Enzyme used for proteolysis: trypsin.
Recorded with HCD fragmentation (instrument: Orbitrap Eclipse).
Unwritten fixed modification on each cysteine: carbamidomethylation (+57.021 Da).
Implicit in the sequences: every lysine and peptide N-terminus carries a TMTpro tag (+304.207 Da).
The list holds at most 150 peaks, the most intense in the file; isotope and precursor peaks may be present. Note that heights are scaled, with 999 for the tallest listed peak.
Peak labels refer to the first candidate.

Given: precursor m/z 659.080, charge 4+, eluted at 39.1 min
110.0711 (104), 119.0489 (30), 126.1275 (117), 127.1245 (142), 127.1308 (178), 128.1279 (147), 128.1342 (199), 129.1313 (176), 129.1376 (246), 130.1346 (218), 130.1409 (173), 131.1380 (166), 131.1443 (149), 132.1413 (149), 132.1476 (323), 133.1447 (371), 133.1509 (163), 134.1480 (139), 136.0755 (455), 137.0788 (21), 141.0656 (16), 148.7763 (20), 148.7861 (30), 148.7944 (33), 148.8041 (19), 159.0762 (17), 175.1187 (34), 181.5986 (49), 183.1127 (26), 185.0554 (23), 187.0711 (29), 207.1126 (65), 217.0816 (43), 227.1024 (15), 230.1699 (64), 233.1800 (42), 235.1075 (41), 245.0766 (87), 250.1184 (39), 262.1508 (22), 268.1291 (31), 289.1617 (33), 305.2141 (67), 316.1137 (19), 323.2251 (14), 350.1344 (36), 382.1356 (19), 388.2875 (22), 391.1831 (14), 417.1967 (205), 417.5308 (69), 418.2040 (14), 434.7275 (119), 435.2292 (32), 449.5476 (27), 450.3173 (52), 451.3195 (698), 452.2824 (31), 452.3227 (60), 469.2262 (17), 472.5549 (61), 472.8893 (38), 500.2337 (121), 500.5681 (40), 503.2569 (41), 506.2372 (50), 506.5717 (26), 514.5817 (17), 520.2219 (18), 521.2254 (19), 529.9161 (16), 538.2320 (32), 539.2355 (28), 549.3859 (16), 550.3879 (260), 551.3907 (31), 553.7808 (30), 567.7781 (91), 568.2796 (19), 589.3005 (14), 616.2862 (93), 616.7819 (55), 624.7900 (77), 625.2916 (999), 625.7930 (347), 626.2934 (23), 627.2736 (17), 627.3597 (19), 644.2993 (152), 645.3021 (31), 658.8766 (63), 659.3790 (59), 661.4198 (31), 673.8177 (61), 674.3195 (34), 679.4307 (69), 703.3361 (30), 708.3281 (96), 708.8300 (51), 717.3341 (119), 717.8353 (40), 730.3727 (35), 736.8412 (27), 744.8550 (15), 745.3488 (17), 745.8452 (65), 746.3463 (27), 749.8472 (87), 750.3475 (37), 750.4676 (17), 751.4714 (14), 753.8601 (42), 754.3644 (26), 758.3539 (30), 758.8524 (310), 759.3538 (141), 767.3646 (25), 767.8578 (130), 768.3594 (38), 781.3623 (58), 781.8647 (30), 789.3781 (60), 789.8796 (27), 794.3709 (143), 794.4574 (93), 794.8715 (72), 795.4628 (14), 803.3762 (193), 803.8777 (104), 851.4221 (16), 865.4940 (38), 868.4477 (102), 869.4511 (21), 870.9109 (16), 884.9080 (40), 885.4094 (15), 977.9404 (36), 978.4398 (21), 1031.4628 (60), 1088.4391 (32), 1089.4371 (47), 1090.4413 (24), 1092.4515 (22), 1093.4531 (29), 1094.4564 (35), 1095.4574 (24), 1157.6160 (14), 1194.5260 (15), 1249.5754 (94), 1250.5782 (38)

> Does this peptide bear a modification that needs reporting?
No modification to report.

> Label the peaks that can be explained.
* 451.3195 = y1 +K
* 550.3879 = y2 +V
* 679.4307 = y3 +E
* 794.4574 = y4 +D
* 865.4940 = y5 +A
* 868.4477 = b4
* 434.7275 = b4 2+
* 503.2569 = b5 2+ +H
* 567.7781 = b6 2+ +E
* 1249.5754 = b7 +D
* 625.2916 = b7 2+
* 417.1967 = b7 3+
* 673.8177 = b8 2+ +P
* 449.5476 = b8 3+
* 717.3341 = b9 2+ +S
* 767.8578 = b10 2+ +T
* 803.3762 = b11 2+ +A
* 884.9080 = b12 2+ +Y
* 977.9404 = b14 2+ +AD
* 661.4198 = y3-H2O
* 851.4221 = b4-NH3
* 616.2862 = b7-H2O 2+
* 708.3281 = b9-H2O 2+
* 758.8524 = b10-H2O 2+
* 794.3709 = b11-H2O 2+
* 159.0762 = internal AD-CO
* 187.0711 = internal AD
* 207.1126 = internal AY-CO
* 217.0816 = internal ED-CO
* 235.1075 = internal AY
* 245.0766 = internal ED
* 316.1137 = internal ADE
* 350.1344 = internal YAD
* 382.1356 = internal EDH
* 110.0711 = H immonium
* 136.0755 = Y immonium
* 305.2141 = whole tag
* 126.1275 = reporter
* 127.1245 = reporter
* 127.1308 = reporter
* 128.1279 = reporter
* 128.1342 = reporter
* 129.1313 = reporter
* 129.1376 = reporter
* 130.1346 = reporter
* 130.1409 = reporter
* 131.1380 = reporter
* 131.1443 = reporter
* 132.1413 = reporter
* 132.1476 = reporter
* 133.1447 = reporter
* 133.1509 = reporter
* 134.1480 = reporter
* 137.0788 = Y immonium iso1
* 417.5308 = b7 3+ iso1
* 435.2292 = b4 2+ iso1
* 452.3227 = y1 iso1
* 551.3907 = y2 iso1
* 568.2796 = b6 2+ iso1
* 625.7930 = b7 2+ iso1
* 626.2934 = b7 2+ iso2
* 674.3195 = b8 2+ iso1
* 708.8300 = b9-H2O 2+ iso1
* 717.8353 = b9 2+ iso1
* 759.3538 = b10-H2O 2+ iso1
* 768.3594 = b10 2+ iso1
* 794.8715 = b11-H2O 2+ iso1
* 795.4628 = y4 iso1
* 803.8777 = b11 2+ iso1
* 869.4511 = b4 iso1
* 885.4094 = b12 2+ iso1
* 978.4398 = b14 2+ iso1
* 1250.5782 = b7 iso1

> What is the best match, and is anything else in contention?
YREDHEDPSTAYADEVK
Confidence: 99%
Could also be: none